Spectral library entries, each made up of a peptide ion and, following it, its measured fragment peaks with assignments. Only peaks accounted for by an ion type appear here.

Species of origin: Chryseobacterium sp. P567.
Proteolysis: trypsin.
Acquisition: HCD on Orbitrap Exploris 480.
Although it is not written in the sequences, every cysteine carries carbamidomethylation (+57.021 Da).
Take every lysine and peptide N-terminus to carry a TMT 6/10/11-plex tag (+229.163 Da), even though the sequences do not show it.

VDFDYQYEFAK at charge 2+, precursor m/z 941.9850
-----
m=120.08 h=10 [imm. F]
m=136.08 h=15 [imm. Y]
m=230.17 h=100 [tag ion]
m=292.13 h=4 [YQ internal]
m=301.24 h=24 [a1]
m=329.24 h=25 [b1]
m=376.28 h=58 [y1]
m=378.13 h=3 [DFD internal]
m=444.26 h=59 [b2]
m=447.31 h=24 [y2]
m=563.34 h=5 [a3]
m=591.33 h=10 [b3]
m=594.38 h=35 [y3]
m=706.36 h=80 [b4]
m=723.42 h=21 [y4]
m=841.43 h=6 [a5]
m=869.42 h=22 [b5]
m=886.49 h=24 [y5]
m=932.98 h=12 [precursor-H2O²⁺]
m=969.48 h=9 [a6]
m=997.48 h=34 [b6]
m=1014.54 h=14 [y6]
m=1132.55 h=4 [a7]
m=1160.53 h=16 [b7]
m=1177.61 h=34 [y7]
m=1261.60 h=5 [a8]
m=1289.59 h=25 [b8]
m=1292.63 h=9 [y8]
m=1408.66 h=4 [a9]
m=1436.66 h=13 [b9]
m=1439.70 h=15 [y9]
m=1507.69 h=9 [b10]
m=1554.73 h=16 [y10]
-----
Confidence in the match: secure

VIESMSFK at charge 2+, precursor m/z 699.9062
-----
m=120.08 h=2 [imm. F]
m=230.17 h=100 [tag ion]
m=301.24 h=36 [a1]
m=329.24 h=63 [b1]
m=376.28 h=24 [y1]
m=414.33 h=6 [a2]
m=442.32 h=24 [b2]
m=523.34 h=16 [y2]
m=543.37 h=6 [a3]
m=571.36 h=28 [b3]
m=610.38 h=24 [y3]
m=630.40 h=3 [a4]
m=658.40 h=19 [b4]
m=690.90 h=11 [precursor-H2O²⁺]
m=741.42 h=13 [y4]
m=761.44 h=6 [a5]
m=771.43 h=3 [b5-H2O]
m=789.44 h=15 [b5]
m=828.45 h=34 [y5]
m=848.47 h=3 [a6]
m=858.46 h=3 [b6-H2O]
m=876.47 h=17 [b6]
m=939.48 h=4 [y6-H2O]
m=957.49 h=28 [y6]
m=995.54 h=3 [a7]
m=1005.53 h=6 [b7-H2O]
m=1023.54 h=7 [b7]
m=1070.57 h=53 [y7]
-----
Confidence in the match: secure

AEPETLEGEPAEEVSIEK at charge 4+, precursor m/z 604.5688
-----
m=141.10 h=13 [PA-CO internal]
m=169.10 h=23 [PA internal]
m=173.13 h=20 [SI-CO internal]
m=187.07 h=7 [EG internal]
m=187.14 h=6 [TL-CO internal]
m=201.09 h=6 [AE internal]
m=201.12 h=8 [SI internal]
m=215.14 h=7 [TL internal]
m=227.10 h=4 [EP internal]
m=230.17 h=13 [tag ion]
m=241.08 h=4 [EE-H2O internal]
m=243.13 h=8 [LE internal]
m=244.16 h=4 [y2-H2O²⁺]
m=259.09 h=9 [EE internal]
m=298.14 h=37 [EPA internal]
m=301.21 h=5 [b1]
m=316.11 h=3 [EGE internal]
m=330.13 h=6 [AEE internal]
m=376.28 h=44 [y1]
m=402.25 h=4 [a2]
m=427.18 h=39 [EPAE internal]
m=430.25 h=43 [b2]
m=487.31 h=8 [y2-H2O]
m=505.32 h=100 [y2]
m=526.25 h=8 [PAEEV internal]
m=527.30 h=5 [b3]
m=615.84 h=4 [y9²⁺]
m=618.40 h=28 [y3]
m=628.35 h=7 [a4]
m=656.35 h=40 [b4]
m=687.42 h=4 [y4-H2O]
m=705.43 h=65 [y4]
m=729.40 h=7 [a5]
m=739.38 h=37 [b5-H2O]
m=757.39 h=53 [b5]
m=804.50 h=16 [y5]
m=842.48 h=3 [a6]
m=852.46 h=6 [b6-H2O]
m=870.48 h=17 [b6]
m=933.54 h=9 [y6]
m=999.52 h=10 [b7]
m=1056.54 h=7 [b8]
m=1062.59 h=5 [y7]
m=1133.63 h=3 [y8]
m=1157.59 h=4 [a9]
m=1167.57 h=6 [b9-H2O]
m=1185.58 h=28 [b9]
-----
Confidence in the match: secure

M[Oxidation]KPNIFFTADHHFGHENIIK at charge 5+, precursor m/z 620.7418
-----
m=110.07 h=83 [imm. H]
m=120.08 h=37 [imm. F]
m=230.17 h=17 [tag ion]
m=244.09 h=5 [EN internal]
m=367.73 h=7 [b2²⁺]
m=376.28 h=87 [y1]
m=473.28 h=12 [b4²⁺]
m=489.36 h=100 [y2]
m=529.82 h=20 [b5²⁺]
m=602.44 h=21 [y3]
m=603.36 h=18 [b6²⁺]
m=617.34 h=6 [precursor-NH3⁵⁺]
m=638.67 h=5 [b12³⁺]
m=662.37 h=10 [y9²⁺]
m=676.89 h=10 [b7²⁺]
m=706.70 h=8 [b14³⁺]
m=716.49 h=19 [y4]
m=752.39 h=5 [b15³⁺]
m=820.45 h=25 [b10²⁺]
m=833.42 h=7 [b17³⁺]
m=845.53 h=5 [y5]
m=874.46 h=5 [y13²⁺]
m=888.98 h=7 [b11²⁺]
-----
Confidence in the match: secure